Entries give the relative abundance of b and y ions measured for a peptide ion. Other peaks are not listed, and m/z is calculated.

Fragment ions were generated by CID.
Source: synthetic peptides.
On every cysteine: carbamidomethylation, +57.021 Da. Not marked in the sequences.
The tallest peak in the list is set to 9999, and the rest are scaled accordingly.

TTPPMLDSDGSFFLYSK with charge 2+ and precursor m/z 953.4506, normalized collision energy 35
(843.392; 200) (b8),
(852.403; 9999) (y15^2),
(1150.542; 100) (y10),
(1265.568; 100) (y11)

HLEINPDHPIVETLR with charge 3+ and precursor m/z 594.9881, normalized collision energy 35
(175.119; 200) (y1),
(251.150; 3100) (b2),
(288.203; 200) (y2),
(380.193; 600) (b3),
(389.251; 800) (y3),
(410.203; 200) (b7^2),
(414.253; 3300) (y7^2),
(478.733; 6000) (b8^2),
(482.782; 1999) (y8^2),
(493.277; 800) (b4),
(518.293; 1000) (y4),
(527.259; 300) (b9^2),
(540.296; 200) (y9^2),
(583.801; 800) (b10^2),
(588.822; 6498) (y10^2),
(607.320; 1500) (b5),
(617.362; 2900) (y5),
(633.336; 400) (b11^2),
(645.844; 1200) (y11^2),
(697.857; 500) (b12^2),
(702.386; 1800) (y12^2),
(704.373; 200) (b6),
(730.446; 1400) (y6),
(748.381; 600) (b13^2),
(766.907; 8798) (y13^2),
(804.923; 100) (b14^2),
(819.400; 4699) (b7),
(823.449; 4799) (y14^2),
(827.499; 9999) (y7),
(956.458; 1800) (b8),
(964.557; 600) (y8),
(1176.637; 600) (y10)

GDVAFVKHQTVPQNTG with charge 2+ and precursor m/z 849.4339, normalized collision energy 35
(419.188; 100) (y4),
(490.230; 200) (b5),
(516.241; 5698) (y5),
(589.298; 300) (b6),
(604.823; 100) (y11^2),
(615.310; 300) (y6),
(678.357; 200) (y12^2),
(704.373; 300) (b13^2),
(716.357; 200) (y7),
(761.394; 600) (b14^2),
(763.410; 1500) (y14^2),
(811.918; 400) (b15^2),
(981.475; 500) (y9),
(982.510; 600) (b9),
(1083.558; 200) (b10),
(1109.570; 600) (y10),
(1182.627; 9999) (b11),
(1208.638; 100) (y11)

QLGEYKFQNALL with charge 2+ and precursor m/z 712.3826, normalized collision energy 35
(242.150; 698) (b2),
(245.186; 930) (y2),
(299.171; 698) (b3),
(417.248; 465) (y7^2),
(428.214; 1163) (b4),
(430.266; 465) (y4),
(498.779; 465) (y8^2),
(554.775; 465) (b9^2),
(558.325; 698) (y5),
(563.301; 233) (y9^2),
(590.293; 7675) (b10^2),
(591.277; 3488) (b5),
(591.811; 698) (y10^2),
(646.835; 9999) (b11^2),
(648.353; 930) (y11^2),
(705.393; 465) (y6),
(719.372; 698) (b6),
(833.488; 1628) (y7),
(866.441; 1395) (b7),
(994.499; 1860) (b8),
(996.551; 2558) (y8),
(1108.542; 698) (b9),
(1125.594; 233) (y9),
(1179.579; 2093) (b10),
(1182.615; 2790) (y10)

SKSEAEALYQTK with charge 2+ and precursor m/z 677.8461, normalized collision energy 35
(216.134; 1400) (b2),
(248.160; 700) (y2),
(303.166; 300) (b3),
(376.219; 600) (y3),
(432.209; 700) (b4),
(503.246; 700) (b5),
(539.282; 3701) (y4),
(604.793; 200) (b11^2),
(632.289; 1400) (b6),
(634.330; 700) (y11^2),
(652.366; 1999) (y5),
(703.326; 700) (b7),
(723.404; 3300) (y6),
(816.410; 2400) (b8),
(852.446; 2800) (y7),
(923.483; 3999) (y8),
(979.473; 1000) (b9),
(1052.526; 2500) (y9),
(1107.532; 1100) (b10),
(1139.558; 9999) (y10),
(1208.579; 500) (b11)

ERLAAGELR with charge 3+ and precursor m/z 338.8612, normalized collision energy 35
(143.579; 200) (b2^2),
(144.605; 100) (y2^2),
(175.119; 800) (y1),
(200.121; 700) (b3^2),
(209.126; 400) (y3^2),
(235.640; 600) (b4^2),
(237.637; 7001) (y4^2),
(271.158; 2099) (b5^2),
(273.156; 5497) (y5^2),
(286.151; 600) (b2),
(288.203; 4499) (y2),
(299.669; 800) (b6^2),
(308.674; 300) (y6^2),
(364.190; 800) (b7^2),
(365.216; 200) (y7^2),
(399.235; 900) (b3),
(417.246; 3100) (y3),
(420.732; 100) (b8^2),
(443.267; 200) (y8^2),
(470.272; 1800) (b4),
(474.267; 9999) (y4),
(541.309; 1200) (b5),
(545.304; 1400) (y5),
(598.331; 200) (b6)

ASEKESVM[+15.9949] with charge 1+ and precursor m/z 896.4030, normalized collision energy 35
(416.214; 600) (b4),
(481.196; 200) (y4),
(545.257; 2300) (b5),
(609.291; 900) (y5),
(632.289; 1300) (b6),
(731.357; 9999) (b7),
(738.334; 500) (y6),
(825.366; 200) (y7)